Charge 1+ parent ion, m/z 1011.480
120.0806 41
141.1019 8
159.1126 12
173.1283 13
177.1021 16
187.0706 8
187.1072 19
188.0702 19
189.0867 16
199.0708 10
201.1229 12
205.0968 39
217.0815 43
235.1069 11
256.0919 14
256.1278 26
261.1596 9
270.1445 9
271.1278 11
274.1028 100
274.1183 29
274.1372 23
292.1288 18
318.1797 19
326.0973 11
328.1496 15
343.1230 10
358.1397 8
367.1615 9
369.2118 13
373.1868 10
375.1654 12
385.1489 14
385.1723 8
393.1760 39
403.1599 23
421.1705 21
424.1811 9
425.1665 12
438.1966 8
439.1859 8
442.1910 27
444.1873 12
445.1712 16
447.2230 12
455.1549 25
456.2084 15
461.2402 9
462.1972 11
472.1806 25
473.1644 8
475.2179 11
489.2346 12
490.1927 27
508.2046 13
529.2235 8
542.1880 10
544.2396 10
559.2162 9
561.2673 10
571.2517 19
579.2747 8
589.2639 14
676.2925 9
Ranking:
#1 SEGFSVSLW, probability 0.99
Molecular formula: C47H66N10O15 | Theoretical neutral mass: 1010.4709 Da | Matched intensity: 46% | Bond coverage: 6 of 8 | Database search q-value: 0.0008 | From protein: Lysosomal-trafficking regulator (LYST, Q99698) | Protein's organism: Homo sapiens | Measured neutral mass: 1010.473 Da | Order not shown by the fragments: S1-E2, V6-S7
Assigned peaks:
120.0806 41 imm(F)
141.1019 8 unknown
159.1126 12 unknown
173.1283 13 unknown
177.1021 16 unknown
187.0706 8 unknown
187.1072 19 unknown
188.0702 19 unknown
189.0867 16 a2+
199.0708 10 unknown
201.1229 12 unknown
205.0968 39 y1+
217.0815 43 b2+
235.1069 11 unknown
256.0919 14 unknown
256.1278 26 int. SVS-H2O
261.1596 9 unknown
270.1445 9 unknown
271.1278 11 unknown
274.1028 100 b3+
274.1183 29 int. GFS-H2O
274.1372 23 int. SVS
292.1288 18 int. GFS
318.1797 19 y2+
326.0973 11 unknown
328.1496 15 unknown
343.1230 10 unknown
358.1397 8 unknown
367.1615 9 unknown
369.2118 13 unknown
373.1868 10 unknown
375.1654 12 unknown
385.1489 14 unknown
385.1723 8 unknown
393.1760 39 a4+
403.1599 23 b4-H2O+
421.1705 21 b4+
424.1811 9 unknown
425.1665 12 unknown
438.1966 8 unknown
439.1859 8 unknown
442.1910 27 unknown
444.1873 12 unknown
445.1712 16 unknown
447.2230 12 unknown
455.1549 25 unknown
456.2084 15 unknown
461.2402 9 unknown
462.1972 11 unknown
472.1806 25 unknown
473.1644 8 unknown
475.2179 11 unknown
489.2346 12 unknown
490.1927 27 b5-H2O+
508.2046 13 b5+
529.2235 8 unknown
542.1880 10 unknown
544.2396 10 unknown
559.2162 9 unknown
561.2673 10 unknown
571.2517 19 unknown
579.2747 8 unknown
589.2639 14 b6-H2O+
676.2925 9 b7-H2O+

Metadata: The sample analysed here came from Homo sapiens. The sample: strain: C8166; material: T cell line cells; treatment: uninfected; extract: HLA class I-bound peptides (W6/32 immunoprecipitation). Undigested sample; no protease applied. Tandem mass spectra were obtained on Orbitrap Fusion Lumos.